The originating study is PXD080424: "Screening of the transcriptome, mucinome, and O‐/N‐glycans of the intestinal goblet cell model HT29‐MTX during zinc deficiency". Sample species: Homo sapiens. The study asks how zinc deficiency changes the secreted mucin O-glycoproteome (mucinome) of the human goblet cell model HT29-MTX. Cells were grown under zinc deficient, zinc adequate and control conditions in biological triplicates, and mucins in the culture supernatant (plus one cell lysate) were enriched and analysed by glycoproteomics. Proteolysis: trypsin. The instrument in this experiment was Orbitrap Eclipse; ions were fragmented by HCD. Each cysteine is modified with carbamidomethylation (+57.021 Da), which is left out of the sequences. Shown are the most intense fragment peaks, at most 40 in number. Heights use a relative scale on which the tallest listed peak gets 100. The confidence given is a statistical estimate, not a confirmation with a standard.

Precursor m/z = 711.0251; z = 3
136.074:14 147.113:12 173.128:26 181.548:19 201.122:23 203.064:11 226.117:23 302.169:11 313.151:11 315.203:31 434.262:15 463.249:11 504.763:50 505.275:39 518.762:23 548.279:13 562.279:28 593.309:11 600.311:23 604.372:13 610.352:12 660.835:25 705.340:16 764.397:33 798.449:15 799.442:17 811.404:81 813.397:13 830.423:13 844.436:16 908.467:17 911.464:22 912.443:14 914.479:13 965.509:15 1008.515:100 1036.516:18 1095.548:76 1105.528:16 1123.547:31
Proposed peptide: SDLQRPNPQSPFCVASSLK
Chance of being right: 0.99
Mods: only the fixed ones | Error: +0.3 ppm | Share of listed intensity explained: 73% | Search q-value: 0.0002 | Protein's organism: Homo sapiens | Precursor neutral mass: 2130.053 Da | Residues the ladder does not order: S1-D2, L3-Q4, P6-N7, V14-A15, S16-L18
Ion assignments: 147.113: y1; 173.128: SL-CO internal; 201.122: SL internal; 203.064: b2; 226.117: PQ internal; 313.151: PQS internal; 434.262: y4; 504.763: y9++; 518.762: b9++; 548.279: y10++; 562.279: b10++; 600.311: b5; 604.372: y6; 660.835: y12++; 764.397: y7; 811.404: b7; 844.436: y15++; 908.467: b8; 911.464: y8; 1008.515: y9; 1036.516: b9; 1095.548: y10; 1105.528: b10-H2O; 1123.547: b10